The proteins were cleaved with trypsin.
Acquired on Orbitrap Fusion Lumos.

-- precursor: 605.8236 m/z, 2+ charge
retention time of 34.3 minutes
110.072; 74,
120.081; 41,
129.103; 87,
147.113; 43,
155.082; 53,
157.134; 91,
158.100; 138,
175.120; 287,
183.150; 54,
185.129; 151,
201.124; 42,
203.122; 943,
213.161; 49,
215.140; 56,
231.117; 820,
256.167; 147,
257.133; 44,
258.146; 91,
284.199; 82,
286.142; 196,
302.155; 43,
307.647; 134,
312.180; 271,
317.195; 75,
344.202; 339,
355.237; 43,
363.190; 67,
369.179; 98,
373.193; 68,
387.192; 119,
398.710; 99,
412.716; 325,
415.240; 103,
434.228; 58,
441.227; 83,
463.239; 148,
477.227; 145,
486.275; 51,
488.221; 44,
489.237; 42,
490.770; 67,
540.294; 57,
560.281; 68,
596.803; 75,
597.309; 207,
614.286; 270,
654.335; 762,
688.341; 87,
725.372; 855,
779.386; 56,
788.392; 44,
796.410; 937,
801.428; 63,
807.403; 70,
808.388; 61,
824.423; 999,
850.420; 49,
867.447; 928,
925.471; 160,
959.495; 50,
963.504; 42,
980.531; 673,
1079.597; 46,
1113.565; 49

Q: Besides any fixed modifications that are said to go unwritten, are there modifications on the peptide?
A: No, none to report.

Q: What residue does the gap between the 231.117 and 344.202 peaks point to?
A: The separation is 113.085, consistent with leucine or isoleucine (L/I) at residue mass 113.084.

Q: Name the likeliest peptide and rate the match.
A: MVLAAAGGVEHR
Estimated probability: 99%

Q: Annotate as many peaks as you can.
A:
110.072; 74 immonium H,
120.081; 41 ?,
129.103; 87 ?,
147.113; 43 ?,
155.082; 53 ?,
157.134; 91 internal LA-CO,
158.100; 138 ?,
175.120; 287 y1,
183.150; 54 ?,
185.129; 151 internal LA,
201.124; 42 ?,
203.122; 943 a2,
213.161; 49 internal VL,
215.140; 56 ?,
231.117; 820 b2,
256.167; 147 internal LAA,
257.133; 44 ?,
258.146; 91 ?,
284.199; 82 internal VLA,
286.142; 196 internal GVE,
302.155; 43 ?,
307.647; 134 ?,
312.180; 271 y2,
317.195; 75 ?,
344.202; 339 b3,
355.237; 43 internal VLAA,
363.190; 67 y7^2,
369.179; 98 ?,
373.193; 68 ?,
387.192; 119 ?,
398.710; 99 y8^2,
412.716; 325 ?,
415.240; 103 b4,
434.228; 58 y9^2,
441.227; 83 y3,
463.239; 148 ?,
477.227; 145 ?,
486.275; 51 b5,
488.221; 44 ?,
489.237; 42 ?,
490.770; 67 y10^2,
540.294; 57 y4,
560.281; 68 ?,
596.803; 75 ?,
597.309; 207 y5,
614.286; 270 ?,
654.335; 762 y6,
688.341; 87 ?,
725.372; 855 y7,
779.386; 56 y8-NH3,
788.392; 44 ?,
796.410; 937 y8,
801.428; 63 ?,
807.403; 70 ?,
808.388; 61 ?,
824.423; 999 ?,
850.420; 49 y9-NH3,
867.447; 928 y9,
925.471; 160 ?,
959.495; 50 ?,
963.504; 42 y10-NH3,
980.531; 673 y10,
1079.597; 46 y11,
1113.565; 49 ?

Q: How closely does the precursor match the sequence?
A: Calculated m/z 605.8217 implies an error of +3.2 ppm.